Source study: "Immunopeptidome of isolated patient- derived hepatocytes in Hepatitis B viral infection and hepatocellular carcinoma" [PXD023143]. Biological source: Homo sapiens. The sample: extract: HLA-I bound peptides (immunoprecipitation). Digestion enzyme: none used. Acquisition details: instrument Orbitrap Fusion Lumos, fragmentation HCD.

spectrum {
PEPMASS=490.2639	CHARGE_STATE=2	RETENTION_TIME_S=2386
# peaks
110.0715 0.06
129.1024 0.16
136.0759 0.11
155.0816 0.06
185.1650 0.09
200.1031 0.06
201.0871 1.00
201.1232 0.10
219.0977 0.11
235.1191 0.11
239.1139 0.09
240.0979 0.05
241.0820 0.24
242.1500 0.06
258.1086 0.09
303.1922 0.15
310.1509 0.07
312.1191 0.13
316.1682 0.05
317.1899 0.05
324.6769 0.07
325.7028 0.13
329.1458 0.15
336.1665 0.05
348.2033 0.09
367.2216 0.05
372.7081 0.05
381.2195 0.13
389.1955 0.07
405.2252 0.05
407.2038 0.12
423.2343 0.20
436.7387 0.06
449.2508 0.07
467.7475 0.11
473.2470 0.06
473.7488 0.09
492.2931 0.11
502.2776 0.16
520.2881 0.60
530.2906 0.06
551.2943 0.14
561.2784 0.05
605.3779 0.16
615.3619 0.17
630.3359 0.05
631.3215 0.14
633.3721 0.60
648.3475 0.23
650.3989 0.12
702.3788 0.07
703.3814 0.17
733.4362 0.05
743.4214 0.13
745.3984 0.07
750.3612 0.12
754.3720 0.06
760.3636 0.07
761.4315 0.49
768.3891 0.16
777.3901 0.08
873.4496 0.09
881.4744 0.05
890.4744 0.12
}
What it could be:
  LPHTAIQEA: 0.99
PTMs: none
Formula: C43H70N12O14
Precursor mass error: -0.2 ppm
Explained intensity: 64%
Bonds covered: 6 of 8
Organism: Homo sapiens
Fragment assignments:
110.0715 imm H
201.0871 y2-H2O
219.0977 y2
235.1191 int. PH
239.1139 int. HT
240.0979 int. QE-H2O
242.1500 int. IQ
258.1086 int. QE
310.1509 int. HTA
317.1899 b6(2+)
329.1458 y3-H2O
336.1665 int. PHT
348.2033 b3
372.7081 b7-NH3(2+)
381.2195 b7(2+)
407.2038 int. PHTA
423.2343 int. HTAI
436.7387 b8-H2O(2+)
449.2508 b4
492.2931 a5
502.2776 b5-H2O
520.2881 b5
605.3779 a6
615.3619 b6-H2O
633.3721 b6
648.3475 int. PHTAIQ
733.4362 a7
743.4214 b7-H2O
761.4315 b7
873.4496 b8-NH3
890.4744 b8